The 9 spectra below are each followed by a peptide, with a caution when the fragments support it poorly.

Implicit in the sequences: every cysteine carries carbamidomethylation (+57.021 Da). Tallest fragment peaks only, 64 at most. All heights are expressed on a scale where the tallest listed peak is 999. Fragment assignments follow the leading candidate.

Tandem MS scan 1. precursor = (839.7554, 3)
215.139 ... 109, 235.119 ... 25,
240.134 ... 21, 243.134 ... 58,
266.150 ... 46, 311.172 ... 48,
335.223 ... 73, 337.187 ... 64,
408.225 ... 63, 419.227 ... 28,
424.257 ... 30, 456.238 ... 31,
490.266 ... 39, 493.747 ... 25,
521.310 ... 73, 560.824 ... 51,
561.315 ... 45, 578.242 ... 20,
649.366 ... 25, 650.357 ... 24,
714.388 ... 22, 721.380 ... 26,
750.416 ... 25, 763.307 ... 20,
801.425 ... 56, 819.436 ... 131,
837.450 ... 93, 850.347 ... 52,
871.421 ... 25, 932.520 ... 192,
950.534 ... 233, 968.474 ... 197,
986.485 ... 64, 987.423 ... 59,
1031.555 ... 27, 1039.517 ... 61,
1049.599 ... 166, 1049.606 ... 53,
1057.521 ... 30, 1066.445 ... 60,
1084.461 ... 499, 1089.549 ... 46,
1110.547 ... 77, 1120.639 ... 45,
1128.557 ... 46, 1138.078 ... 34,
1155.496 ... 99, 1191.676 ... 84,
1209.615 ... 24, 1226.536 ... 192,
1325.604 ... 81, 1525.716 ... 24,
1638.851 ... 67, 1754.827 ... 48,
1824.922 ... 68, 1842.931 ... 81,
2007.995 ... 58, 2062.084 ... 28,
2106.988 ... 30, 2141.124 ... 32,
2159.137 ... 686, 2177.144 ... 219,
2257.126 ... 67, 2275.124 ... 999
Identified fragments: {"335.223": "y3 +PSK(+4.03)", "850.347": "y8", "1084.461": "y10 +PH", "1155.496": "y11 +A", "1226.536": "y12 +A", "1325.604": "y13 +V", "1525.716": "y15 +SL", "1754.827": "y18 +GAT", "1089.549": "y23²⁺", "2275.124": "y24 +P", "1138.078": "y24²⁺", "243.134": "b2 +EL", "650.357": "b7", "986.485": "y10-H3PO4", "1066.445": "y10-H2O", "493.747": "y10-H3PO4²⁺", "1057.521": "y11-H3PO4", "1128.557": "y12-H3PO4", "2177.144": "y24-H3PO4", "2257.126": "y24-H2O", "419.227": "b4-H2O", "490.266": "b5-H2O", "215.139": "a2", "235.119": "int(PH)", "240.134": "int(PAA)", "266.150": "int(PPA)", "311.172": "int(PAAA)", "337.187": "int(PPAA)", "408.225": "int(PPAAA)", "424.257": "int(PAAAI)", "521.310": "int(PPAAAI)"}
Best candidate: ELPPAAAIGATSLVAAPHSSSSS(+79.97)PSK(+4.03) (60%); ELPPAAAIGATSLVAAPHSSSS(+79.97)SPSK(+4.03) (15%); ELPPAAAIGATSLVAAPHSSS(+79.97)SSPSK(+4.03) (10%); ELPPAAAIGATSLVAAPHSS(+79.97)SSSPSK(+4.03) (10%)
The site of the modification is ambiguous.
Observed mass: 2516.244 Da

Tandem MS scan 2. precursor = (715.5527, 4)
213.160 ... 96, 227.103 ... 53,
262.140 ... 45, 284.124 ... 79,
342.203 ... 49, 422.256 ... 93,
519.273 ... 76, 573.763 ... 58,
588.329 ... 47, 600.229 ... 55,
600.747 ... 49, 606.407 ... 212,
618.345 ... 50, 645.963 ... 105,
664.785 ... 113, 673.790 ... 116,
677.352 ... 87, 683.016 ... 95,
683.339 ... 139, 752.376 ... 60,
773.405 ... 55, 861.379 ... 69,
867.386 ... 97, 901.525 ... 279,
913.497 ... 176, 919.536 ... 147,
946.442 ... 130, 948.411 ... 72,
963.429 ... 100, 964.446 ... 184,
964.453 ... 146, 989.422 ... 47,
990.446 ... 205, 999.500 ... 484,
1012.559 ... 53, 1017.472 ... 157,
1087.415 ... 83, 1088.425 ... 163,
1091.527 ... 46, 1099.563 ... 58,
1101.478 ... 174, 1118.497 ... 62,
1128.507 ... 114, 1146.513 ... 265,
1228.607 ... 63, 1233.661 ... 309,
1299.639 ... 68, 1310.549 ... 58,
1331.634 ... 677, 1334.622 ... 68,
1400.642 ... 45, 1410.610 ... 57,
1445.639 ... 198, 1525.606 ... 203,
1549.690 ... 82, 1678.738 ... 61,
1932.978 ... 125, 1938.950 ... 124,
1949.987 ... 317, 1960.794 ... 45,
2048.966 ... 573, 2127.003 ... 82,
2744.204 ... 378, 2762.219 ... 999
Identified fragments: {"752.376": "y6", "964.453": "y8 +PD", "1334.622": "y12", "1525.606": "b14", "519.273": "y4-H2O", "946.442": "y8-H2O", "600.747": "b12-H3PO4²⁺", "664.785": "b13-H3PO4²⁺"}
Best candidate: R(+6.02)GGGDEES(+79.97)GEHTQVPADSPDSQEEQK(+4.03) (25%); R(+6.02)GGGDEESGEHTQVPADS(+79.97)PDSQEEQK(+4.03) (25%); R(+6.02)GGGDEESGEHT(+79.97)QVPADSPDSQEEQK(+4.03) (10%); something unlisted (40%)
The site of the modification is ambiguous.
Observed mass: 2858.182 Da

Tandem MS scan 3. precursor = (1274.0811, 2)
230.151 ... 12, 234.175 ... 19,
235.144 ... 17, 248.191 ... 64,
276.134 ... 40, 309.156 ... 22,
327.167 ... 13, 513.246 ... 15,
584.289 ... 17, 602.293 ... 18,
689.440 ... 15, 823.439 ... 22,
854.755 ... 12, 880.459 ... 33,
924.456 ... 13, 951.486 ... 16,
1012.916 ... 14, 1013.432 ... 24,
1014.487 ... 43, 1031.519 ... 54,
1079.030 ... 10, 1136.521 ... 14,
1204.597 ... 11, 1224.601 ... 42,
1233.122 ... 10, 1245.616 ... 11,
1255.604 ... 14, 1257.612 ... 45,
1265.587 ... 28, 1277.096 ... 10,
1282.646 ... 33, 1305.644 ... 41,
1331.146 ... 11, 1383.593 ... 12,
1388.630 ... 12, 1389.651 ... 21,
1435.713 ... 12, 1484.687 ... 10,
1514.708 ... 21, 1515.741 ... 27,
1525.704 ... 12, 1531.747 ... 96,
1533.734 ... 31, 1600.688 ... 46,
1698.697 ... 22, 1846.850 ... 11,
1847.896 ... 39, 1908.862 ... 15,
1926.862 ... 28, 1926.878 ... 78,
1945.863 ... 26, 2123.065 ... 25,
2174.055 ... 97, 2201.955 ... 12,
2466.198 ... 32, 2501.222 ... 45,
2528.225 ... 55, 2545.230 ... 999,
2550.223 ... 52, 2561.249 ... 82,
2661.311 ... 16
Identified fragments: {"248.191": "y2 +PK(+4.03)", "689.440": "y6", "1533.734": "y13", "1945.863": "y17", "1136.521": "y21²⁺", "276.134": "b2 +FQ", "602.293": "b6", "1435.713": "y13-H3PO4", "1847.896": "y17-H3PO4", "924.456": "y17-H3PO4²⁺", "2174.055": "y21-H3PO4", "513.246": "b5-H2O", "584.289": "b6-H2O", "2201.955": "b21-H3PO4", "1265.587": "precursor-NH3²⁺"}
Best candidate: FQPASAPAEDCISSST(+79.97)EPK(+4.03)PDPK(+4.03) (15%); FQPASAPAEDCISSS(+79.97)TEPK(+4.03)PDPK(+4.03) (15%); FQPASAPAEDCISS(+79.97)STEPK(+4.03)PDPK(+4.03) (15%); FQPASAPAEDCIS(+79.97)SSTEPK(+4.03)PDPK(+4.03) (15%); something unlisted (40%)
The site of the modification is ambiguous.
Observed mass: 2546.148 Da

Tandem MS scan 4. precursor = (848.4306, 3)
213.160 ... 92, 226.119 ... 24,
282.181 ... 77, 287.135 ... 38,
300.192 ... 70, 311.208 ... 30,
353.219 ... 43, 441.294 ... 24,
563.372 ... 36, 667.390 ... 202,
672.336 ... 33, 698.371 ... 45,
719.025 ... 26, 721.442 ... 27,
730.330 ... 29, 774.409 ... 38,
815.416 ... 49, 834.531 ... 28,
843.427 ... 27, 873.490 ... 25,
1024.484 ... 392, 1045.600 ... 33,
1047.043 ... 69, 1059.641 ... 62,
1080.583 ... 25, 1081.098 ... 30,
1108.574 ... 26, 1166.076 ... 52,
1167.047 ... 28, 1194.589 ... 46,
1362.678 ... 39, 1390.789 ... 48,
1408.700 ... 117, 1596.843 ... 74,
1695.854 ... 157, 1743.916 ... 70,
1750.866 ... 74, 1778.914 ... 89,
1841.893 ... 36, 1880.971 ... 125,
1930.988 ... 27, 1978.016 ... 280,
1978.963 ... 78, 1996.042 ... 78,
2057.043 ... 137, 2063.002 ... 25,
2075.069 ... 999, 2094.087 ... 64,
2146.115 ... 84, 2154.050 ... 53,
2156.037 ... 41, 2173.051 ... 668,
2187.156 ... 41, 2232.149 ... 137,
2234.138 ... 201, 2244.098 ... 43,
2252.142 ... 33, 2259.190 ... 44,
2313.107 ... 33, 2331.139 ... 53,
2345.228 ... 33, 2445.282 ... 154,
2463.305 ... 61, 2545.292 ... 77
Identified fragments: {"441.294": "y3 +FLR(+6.02)", "667.390": "y5 +PE", "1841.893": "y14", "1978.963": "y15 +H", "2173.051": "y17 +PP", "2244.098": "y18 +A", "2331.139": "y19 +S", "1166.076": "y19²⁺", "213.160": "b2 +VL", "300.192": "b3 +S", "1695.854": "b15", "1596.843": "y13-H3PO4", "1743.916": "y14-H3PO4", "1880.971": "y15-H3PO4", "1978.016": "y16-H3PO4", "2075.069": "y17-H3PO4", "2156.037": "y17-NH3", "2146.115": "y18-H3PO4", "2313.107": "y19-H2O", "282.181": "b3-H2O", "353.219": "b4-H2O", "1778.914": "b16-H3PO4", "287.135": "int(GQT)"}
Best candidate: VLSAPPHFHFGQTNR(+6.02)T(+79.97)PEFLR(+6.02) (85%); VLSAPPHFHFGQT(+79.97)NR(+6.02)TPEFLR(+6.02) (15%)
The site of the modification is ambiguous.
Theoretical neutral mass: 2542.2673 Da
Precursor error: +1.0 ppm
Observed mass: 2542.270 Da

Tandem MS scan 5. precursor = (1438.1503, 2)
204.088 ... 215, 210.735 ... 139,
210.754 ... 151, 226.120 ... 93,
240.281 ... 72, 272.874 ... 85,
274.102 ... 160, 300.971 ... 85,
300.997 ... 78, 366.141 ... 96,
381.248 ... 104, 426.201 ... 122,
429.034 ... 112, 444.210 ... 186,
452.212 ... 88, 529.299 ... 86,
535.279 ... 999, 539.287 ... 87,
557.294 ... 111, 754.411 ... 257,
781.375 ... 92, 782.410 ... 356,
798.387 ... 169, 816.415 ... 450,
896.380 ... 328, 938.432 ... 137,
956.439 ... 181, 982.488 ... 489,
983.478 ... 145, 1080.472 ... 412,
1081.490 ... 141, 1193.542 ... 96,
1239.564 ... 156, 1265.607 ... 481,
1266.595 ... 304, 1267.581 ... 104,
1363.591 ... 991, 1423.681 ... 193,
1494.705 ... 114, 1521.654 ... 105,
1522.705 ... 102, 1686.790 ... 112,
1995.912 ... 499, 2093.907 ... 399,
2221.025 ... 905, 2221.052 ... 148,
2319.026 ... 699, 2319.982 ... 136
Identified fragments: {"535.279": "y4", "816.415": "y7 +PPS", "1080.472": "y9 +PS(+79.97)", "1363.591": "y12 +PGE", "1521.654": "y14 +SA", "2093.907": "y20", "2319.026": "y23 +PGA", "274.102": "b3 +SGE", "444.210": "b5 +LG", "557.294": "b6 +L", "782.410": "b9 +PGA", "982.488": "y9-H3PO4", "798.387": "y16-H3PO4²⁺", "1995.912": "y20-H3PO4", "2221.025": "y23-H3PO4", "426.201": "b5-H2O", "539.287": "b6-H2O", "1265.607": "b14-H2O", "1423.681": "b16-H2O", "1494.705": "b17-H2O", "529.299": "a6", "754.411": "a9", "226.120": "int(PGA)"}
Best candidate: SGELGLPGAPESSTASAPGEPS(+79.97)PPSPPCR(+6.02) (70%); SGELGLPGAPESSTASAPGEPSPPS(+79.97)PPCR(+6.02) (20%)
The site of the modification is ambiguous.
Observed mass: 2874.286 Da

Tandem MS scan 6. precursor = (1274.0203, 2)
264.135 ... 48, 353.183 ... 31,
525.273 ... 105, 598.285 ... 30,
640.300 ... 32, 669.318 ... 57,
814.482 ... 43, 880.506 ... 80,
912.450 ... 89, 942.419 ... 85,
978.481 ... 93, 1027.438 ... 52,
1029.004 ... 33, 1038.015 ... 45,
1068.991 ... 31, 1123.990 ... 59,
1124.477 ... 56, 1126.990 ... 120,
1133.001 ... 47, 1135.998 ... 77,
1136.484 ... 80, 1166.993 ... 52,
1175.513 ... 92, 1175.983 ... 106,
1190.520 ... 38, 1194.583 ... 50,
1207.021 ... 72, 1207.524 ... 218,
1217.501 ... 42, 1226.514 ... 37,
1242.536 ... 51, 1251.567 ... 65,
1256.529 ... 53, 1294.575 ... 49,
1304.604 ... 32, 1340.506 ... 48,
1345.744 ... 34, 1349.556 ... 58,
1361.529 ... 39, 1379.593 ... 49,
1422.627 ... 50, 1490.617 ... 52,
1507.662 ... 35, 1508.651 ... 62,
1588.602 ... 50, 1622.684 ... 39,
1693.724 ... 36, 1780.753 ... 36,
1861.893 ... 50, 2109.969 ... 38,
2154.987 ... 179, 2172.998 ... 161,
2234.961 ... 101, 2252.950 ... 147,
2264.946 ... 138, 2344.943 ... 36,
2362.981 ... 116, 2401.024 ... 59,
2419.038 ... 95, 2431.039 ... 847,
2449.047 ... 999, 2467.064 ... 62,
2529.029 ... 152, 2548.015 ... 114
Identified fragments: {"525.273": "y4", "640.300": "y5 +D", "1340.506": "y12", "353.183": "b4", "598.285": "b7 +SSA", "669.318": "b8 +A", "942.419": "b11 +SAD", "1294.575": "b14 +QHS", "1422.627": "b15 +Q", "1027.438": "y10-H3PO4", "1242.536": "y12-H3PO4", "1379.593": "y13-H3PO4", "1507.662": "y14-H3PO4", "1588.602": "y14-NH3", "1622.684": "y15-H3PO4", "1693.724": "y16-H3PO4", "1780.753": "y17-H3PO4", "2344.943": "y23-H2O", "1133.001": "y23-H3PO4²⁺", "264.135": "b3-H2O", "1190.520": "b13-NH3"}
Best candidate: SPPASSAASADQHSQSGSSS(+79.97)DNTER(+6.02) (30%); SPPASSAASADQHSQSGS(+79.97)SSDNTER(+6.02) (25%); SPPASSAASADQHSQSGSS(+79.97)SDNTER(+6.02) (25%); SPPASSAASADQHSQS(+79.97)GSSSDNTER(+6.02) (20%)
The site of the modification is ambiguous.
Observed mass: 2546.026 Da

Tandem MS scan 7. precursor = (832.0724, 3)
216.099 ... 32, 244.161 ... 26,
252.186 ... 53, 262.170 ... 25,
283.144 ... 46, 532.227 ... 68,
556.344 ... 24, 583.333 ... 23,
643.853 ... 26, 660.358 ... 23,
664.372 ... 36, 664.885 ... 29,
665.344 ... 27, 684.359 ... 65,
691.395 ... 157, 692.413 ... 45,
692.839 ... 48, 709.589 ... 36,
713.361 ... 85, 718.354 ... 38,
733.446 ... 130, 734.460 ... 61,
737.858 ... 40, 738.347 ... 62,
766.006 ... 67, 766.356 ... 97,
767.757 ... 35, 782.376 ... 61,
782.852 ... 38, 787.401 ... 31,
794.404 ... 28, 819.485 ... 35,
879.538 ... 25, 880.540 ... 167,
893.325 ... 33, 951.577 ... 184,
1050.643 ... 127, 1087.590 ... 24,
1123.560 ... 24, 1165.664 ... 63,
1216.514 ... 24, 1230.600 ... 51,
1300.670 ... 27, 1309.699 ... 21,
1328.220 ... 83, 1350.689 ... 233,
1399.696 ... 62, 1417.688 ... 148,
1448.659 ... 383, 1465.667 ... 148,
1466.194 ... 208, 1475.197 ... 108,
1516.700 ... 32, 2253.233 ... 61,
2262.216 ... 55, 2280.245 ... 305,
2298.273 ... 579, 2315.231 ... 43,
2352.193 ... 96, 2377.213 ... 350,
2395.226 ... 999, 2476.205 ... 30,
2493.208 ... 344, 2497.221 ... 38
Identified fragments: {"252.186": "y2 +TK(+4.03)", "691.395": "y6", "880.540": "y8 +GK(+4.03)", "951.577": "y9 +A", "1050.643": "y10 +V", "1165.664": "y11 +D", "583.333": "y11²⁺", "262.170": "b2 +K(+4.03)E", "244.161": "b2-H2O", "1516.700": "b13-H3PO4", "1123.560": "b20-H3PO4²⁺"}
Best candidate: K(+4.03)ES(+79.97)K(+4.03)EEETS(+79.97)IDVAGK(+4.03)PNEVTK(+4.03) (45%); K(+4.03)ES(+79.97)K(+4.03)EEET(+79.97)SIDVAGK(+4.03)PNEVTK(+4.03) (25%); K(+4.03)ESK(+4.03)EEET(+79.97)S(+79.97)IDVAGK(+4.03)PNEVTK(+4.03) (20%)
The site of the modification is ambiguous.
Observed mass: 2493.195 Da

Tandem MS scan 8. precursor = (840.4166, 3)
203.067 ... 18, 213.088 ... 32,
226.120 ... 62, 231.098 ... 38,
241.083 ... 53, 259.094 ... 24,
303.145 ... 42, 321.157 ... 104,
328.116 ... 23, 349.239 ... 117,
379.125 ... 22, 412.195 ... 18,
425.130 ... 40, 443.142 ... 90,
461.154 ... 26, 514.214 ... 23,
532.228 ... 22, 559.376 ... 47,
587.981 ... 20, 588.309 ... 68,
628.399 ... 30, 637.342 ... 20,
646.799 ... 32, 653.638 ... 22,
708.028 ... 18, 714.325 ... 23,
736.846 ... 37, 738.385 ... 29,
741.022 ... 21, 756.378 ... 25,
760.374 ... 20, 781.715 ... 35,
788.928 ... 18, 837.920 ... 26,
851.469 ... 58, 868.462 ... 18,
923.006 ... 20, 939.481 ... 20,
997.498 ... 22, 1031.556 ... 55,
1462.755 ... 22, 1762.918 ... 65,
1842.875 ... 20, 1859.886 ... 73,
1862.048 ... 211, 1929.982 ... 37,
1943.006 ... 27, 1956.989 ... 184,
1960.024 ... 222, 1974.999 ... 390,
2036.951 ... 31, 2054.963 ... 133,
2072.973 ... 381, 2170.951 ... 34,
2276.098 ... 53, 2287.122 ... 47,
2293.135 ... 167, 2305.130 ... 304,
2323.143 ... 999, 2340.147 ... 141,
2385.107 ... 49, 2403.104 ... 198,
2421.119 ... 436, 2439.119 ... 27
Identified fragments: {"349.239": "y3 +PTK(+4.03)", "559.376": "y5 +PL", "1960.024": "y16", "259.094": "b2 +EE", "461.154": "b4 +SD", "628.399": "y6-H3PO4", "1862.048": "y16-H3PO4", "1943.006": "y16-NH3", "241.083": "b2-H2O", "328.116": "b3-H2O", "443.142": "b4-H2O", "231.098": "a2"}
Best candidate: EESDVPQWSSQFLQK(+4.03)S(+79.97)PLPTK(+4.03) (85%); something unlisted (15%)
Theoretical neutral mass: 2518.2232 Da
Precursor error: +1.9 ppm
Observed mass: 2518.228 Da

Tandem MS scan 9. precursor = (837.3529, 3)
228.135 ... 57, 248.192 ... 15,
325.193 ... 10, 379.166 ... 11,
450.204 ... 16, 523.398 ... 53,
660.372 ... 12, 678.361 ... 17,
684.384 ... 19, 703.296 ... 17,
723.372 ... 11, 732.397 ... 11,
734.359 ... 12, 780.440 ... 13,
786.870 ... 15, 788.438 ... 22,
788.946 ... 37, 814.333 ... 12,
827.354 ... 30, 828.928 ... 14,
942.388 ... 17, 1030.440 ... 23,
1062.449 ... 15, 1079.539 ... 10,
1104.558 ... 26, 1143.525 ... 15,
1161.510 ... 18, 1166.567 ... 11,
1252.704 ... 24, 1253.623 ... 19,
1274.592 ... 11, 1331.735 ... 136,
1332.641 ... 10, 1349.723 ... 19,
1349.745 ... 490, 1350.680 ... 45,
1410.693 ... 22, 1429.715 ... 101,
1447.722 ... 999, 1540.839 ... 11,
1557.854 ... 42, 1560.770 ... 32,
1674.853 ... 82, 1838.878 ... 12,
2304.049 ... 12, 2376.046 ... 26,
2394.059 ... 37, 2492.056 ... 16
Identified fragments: {"248.192": "y2 +PK(+4.03)", "703.296": "y7", "1030.440": "y10 +AQQ", "1143.525": "y11 +L", "734.359": "y14²⁺ +PQV", "1838.878": "y17 +PHH", "814.333": "y8-NH3", "942.388": "y9-NH3"}
Best candidate: QESCS(+79.97)PHHPQVLAQQGSGSS(+79.97)PK(+4.03) (40%); QES(+79.97)CSPHHPQVLAQQGSGSS(+79.97)PK(+4.03) (15%); QESCS(+79.97)PHHPQVLAQQGS(+79.97)GSSPK(+4.03) (10%); QESCS(+79.97)PHHPQVLAQQGSGS(+79.97)SPK(+4.03) (10%); something unlisted (25%)
The site of the modification is ambiguous.
Observed mass: 2509.037 Da

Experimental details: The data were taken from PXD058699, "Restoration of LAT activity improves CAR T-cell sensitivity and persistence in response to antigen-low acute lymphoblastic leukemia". The sample originates from Homo sapiens. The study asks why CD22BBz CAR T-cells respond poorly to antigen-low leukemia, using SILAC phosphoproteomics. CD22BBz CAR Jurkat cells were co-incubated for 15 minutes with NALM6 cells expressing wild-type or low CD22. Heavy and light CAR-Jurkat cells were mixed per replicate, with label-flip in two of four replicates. Cleaved with trypsin. These spectra were measured on Q Exactive HF-X. Where isotope peaks gave a fragment's charge, it was converted to its singly charged m/z.